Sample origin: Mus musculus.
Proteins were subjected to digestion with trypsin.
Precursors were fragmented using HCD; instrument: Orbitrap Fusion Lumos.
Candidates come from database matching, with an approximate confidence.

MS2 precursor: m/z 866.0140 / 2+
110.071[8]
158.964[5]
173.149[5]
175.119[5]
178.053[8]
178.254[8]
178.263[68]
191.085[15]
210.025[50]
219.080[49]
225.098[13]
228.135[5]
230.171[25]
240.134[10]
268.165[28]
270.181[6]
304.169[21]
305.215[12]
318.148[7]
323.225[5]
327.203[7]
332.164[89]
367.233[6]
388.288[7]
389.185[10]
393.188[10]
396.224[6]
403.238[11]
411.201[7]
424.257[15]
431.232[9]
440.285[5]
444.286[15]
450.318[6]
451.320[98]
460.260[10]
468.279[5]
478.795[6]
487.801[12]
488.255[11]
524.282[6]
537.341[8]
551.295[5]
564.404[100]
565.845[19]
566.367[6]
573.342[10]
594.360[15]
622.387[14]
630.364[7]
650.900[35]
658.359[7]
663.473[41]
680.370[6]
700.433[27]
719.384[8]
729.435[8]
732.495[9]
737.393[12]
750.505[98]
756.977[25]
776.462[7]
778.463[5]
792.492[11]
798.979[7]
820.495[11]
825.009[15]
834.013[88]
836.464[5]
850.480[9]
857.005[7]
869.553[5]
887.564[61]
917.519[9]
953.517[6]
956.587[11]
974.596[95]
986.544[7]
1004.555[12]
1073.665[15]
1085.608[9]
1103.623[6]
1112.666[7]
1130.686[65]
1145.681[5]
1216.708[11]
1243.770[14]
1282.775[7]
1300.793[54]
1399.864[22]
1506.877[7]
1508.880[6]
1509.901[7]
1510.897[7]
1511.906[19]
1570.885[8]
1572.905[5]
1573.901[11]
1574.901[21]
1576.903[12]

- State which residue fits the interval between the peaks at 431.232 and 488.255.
  Gap: 57.023 | Match: glycine (G) | Residue mass: 57.021

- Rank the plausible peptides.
  M[+15.9949]ALVGLGVSHSVLK[+304.2071] (confidence 99%)

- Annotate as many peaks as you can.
  564.404 y2, 451.320 y1, 750.505 y4, 974.596 y6, 332.164 b3, 834.013 prec-CH4SO^2, 1130.686 y8, 887.564 y5, 1300.793 y10, 219.080 b2, 663.473 y3, 650.900 y10^2, 268.165 b3-CH4SO, 700.433 y11^2, 756.977 y12^2, 1399.864 y11, 304.169 a3, 565.845 y8^2, 191.085 a2, 424.257 b5-CH4SO, 594.360 b7-CH4SO, 1073.665 y7, 622.387 y9^2, 1243.770 y9, 225.098 internal-SH, 1004.555 b11-CH4SO, 305.215 whole tag, 488.255 b5, 1216.708 b13-CH4SO, 956.587 y6-H2O, 792.492 y13^2, 403.238 a4, 460.260 a5, 431.232 b4, 917.519 b10-CH4SO, 732.495 y4-H2O, 110.071 imm. H, 537.341 y7^2, 411.201 internal-VSHS, 1112.666 y8-H2O, 857.005 prec-H2O^2, 630.364 a7, 1282.775 y10-H2O, 327.203 internal-VGLG, 658.359 b7, 270.181 internal-LVG, 367.233 b4-CH4SO, 1103.623 b12-CH4SO, 869.553 y5-H2O, 228.135 internal-GLG

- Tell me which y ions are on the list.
  y1, y2, y3, y4, y5, y6, y7, y8, y9, y10, y11, y12 and y13.

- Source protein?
  Cytochrome b-c1 complex subunit 2, mitochondrial (Uqcrc2, Q9DB77), residues 218 to 231.